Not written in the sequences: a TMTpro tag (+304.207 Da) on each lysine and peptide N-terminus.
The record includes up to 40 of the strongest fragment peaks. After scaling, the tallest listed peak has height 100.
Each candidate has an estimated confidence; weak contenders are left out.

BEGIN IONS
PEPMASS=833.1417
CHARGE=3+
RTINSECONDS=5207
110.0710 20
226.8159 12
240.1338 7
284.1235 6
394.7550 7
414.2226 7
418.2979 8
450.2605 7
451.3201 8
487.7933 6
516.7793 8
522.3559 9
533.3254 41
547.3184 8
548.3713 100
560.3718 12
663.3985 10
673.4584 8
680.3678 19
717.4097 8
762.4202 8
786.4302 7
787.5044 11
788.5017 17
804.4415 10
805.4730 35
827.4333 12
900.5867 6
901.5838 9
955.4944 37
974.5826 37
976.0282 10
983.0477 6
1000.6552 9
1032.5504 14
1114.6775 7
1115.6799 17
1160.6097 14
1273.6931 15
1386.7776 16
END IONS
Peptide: LDPSSLDQLLHPTLDPK (prob. 99%)
Elemental formula: C100[13C]14H187N23[15N]4O34; Share of listed intensity explained: 55%; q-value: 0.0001; Neutral mass: 2496.403 Da
Interpreted peaks: 110.0710 = imm(H); 418.2979 = b1; 451.3201 = y1; 487.7933 = y6 2+; 533.3254 = b2; 547.3184 = y7-H2O 2+; 548.3713 = y2; 663.3985 = y3; 717.4097 = b4; 762.4202 = b11 2+; 786.4302 = b5-H2O; 804.4415 = b5; 974.5826 = y6; 983.0477 = y15 2+; 1032.5504 = b7; 1160.6097 = b8; 1273.6931 = b9; 1386.7776 = b10

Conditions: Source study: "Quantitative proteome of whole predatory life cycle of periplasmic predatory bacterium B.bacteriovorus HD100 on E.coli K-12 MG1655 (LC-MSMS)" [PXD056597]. The sample was prepared from Bdellovibrio bacteriovorus HD100. Sample details: strain: HD100 and K-12 MG1655; material: cell pellet; genotype: wild type; medium: Ca/HEPES buffer. Proteins were digested with trypsin. Instrument: Orbitrap Fusion Lumos.